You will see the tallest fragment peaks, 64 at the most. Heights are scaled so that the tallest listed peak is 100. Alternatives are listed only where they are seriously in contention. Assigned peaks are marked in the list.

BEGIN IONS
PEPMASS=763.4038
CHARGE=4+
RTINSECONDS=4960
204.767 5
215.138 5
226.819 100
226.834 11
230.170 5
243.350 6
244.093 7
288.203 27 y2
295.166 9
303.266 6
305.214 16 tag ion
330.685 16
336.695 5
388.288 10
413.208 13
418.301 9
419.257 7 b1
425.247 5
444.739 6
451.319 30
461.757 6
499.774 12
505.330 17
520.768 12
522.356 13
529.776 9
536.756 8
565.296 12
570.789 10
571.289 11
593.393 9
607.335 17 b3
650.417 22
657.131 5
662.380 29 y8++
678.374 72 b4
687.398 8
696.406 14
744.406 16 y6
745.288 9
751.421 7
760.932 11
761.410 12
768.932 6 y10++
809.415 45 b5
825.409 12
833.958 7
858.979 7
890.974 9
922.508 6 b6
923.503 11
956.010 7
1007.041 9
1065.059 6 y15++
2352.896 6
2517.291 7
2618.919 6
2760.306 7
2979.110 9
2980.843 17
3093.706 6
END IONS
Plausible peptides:
1. [+304.2071]-NSTAMLTTFNEVNM[+15.9949]K[+304.2071]PIMDLR (good)
2. [+304.2071]-NSTAM[+15.9949]LTTFNEVNMK[+304.2071]PIMDLR (speculative)
The fragments leave the site open.
Modifications: a TMTpro tag on the N-terminus, oxidation on M14 and a TMTpro tag on K15; Formula: C119[13C]14H222N30[15N]4O40S3; Calculated mass: 3049.5896 Da; Matched intensity: 30%; Cleavages seen: 9 of 20; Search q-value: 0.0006; Observed mass: 3049.586 Da

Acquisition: The enzyme used for digestion was trypsin. Instrument | Orbitrap Fusion Lumos.